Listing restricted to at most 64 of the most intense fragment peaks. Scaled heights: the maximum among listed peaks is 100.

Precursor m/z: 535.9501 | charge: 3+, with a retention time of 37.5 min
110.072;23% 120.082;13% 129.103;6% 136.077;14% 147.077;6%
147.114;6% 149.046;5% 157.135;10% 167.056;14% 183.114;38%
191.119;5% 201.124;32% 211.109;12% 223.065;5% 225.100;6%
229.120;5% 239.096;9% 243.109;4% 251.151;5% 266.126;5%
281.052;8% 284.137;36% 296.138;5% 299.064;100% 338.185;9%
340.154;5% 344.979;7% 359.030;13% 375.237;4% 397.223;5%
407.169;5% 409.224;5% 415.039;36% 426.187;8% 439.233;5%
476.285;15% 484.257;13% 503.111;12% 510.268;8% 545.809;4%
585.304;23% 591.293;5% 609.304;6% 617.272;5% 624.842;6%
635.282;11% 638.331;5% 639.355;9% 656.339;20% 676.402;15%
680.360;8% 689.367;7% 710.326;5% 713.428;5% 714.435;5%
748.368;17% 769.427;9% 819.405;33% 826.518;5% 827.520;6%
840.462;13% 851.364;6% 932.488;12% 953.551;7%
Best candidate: EVEASHLALATSIHQ
Confidence: 99%
Mods: none
Calculated mass: 1604.8158 Da
Precursor error: +7.9 ppm
Source protein: TNF receptor-associated factor 1 (TRAF1, Q13077)
Location: 207-221
Order not shown by the fragments: E1-V2, A4-S5
Annotation:
y_1	147.08
y_2	284.14
y_3	397.22
y_4	484.26
y_5	585.30
y_6	656.34
y_7	769.43
y_8	840.46
y_9	953.55
y_10++	545.81
y_12++	624.84
y_13++	689.37
b_2	229.12
y_2-H2O	266.13
y_6-H2O	638.33
y_13-H2O++	680.36
b_2-H2O	211.11
b_3-H2O	340.15
b_6-H2O	635.28
b_7-H2O	748.37
b_8-H2O	819.41
b_9-H2O	932.49
a_2	201.12
internal SH	225.10
internal HL	251.15
internal ASH	296.14
internal SHL	338.19
internal ASHL	409.22
internal TSIH	439.23
immonium H	110.07

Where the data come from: Organism: Homo sapiens. The experiment used HCD for fragmentation.